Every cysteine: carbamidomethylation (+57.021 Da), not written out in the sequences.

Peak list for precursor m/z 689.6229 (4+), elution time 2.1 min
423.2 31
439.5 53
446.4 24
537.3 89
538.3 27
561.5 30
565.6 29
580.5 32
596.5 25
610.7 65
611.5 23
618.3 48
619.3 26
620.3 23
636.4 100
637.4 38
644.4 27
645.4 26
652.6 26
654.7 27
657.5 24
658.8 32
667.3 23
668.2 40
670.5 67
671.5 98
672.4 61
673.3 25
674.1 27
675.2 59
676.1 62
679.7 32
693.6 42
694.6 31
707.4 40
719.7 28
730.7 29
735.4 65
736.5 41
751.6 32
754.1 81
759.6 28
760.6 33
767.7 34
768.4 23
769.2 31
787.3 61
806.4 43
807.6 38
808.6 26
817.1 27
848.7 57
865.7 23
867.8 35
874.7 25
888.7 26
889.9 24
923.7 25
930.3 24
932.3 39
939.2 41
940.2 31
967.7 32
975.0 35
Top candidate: no confident match

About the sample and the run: Proteins were cut into peptides with trypsin. What were the spectra measured on? LTQ Orbitrap Velos. Fragment masses are of low resolution, good to about 0.5 m/z.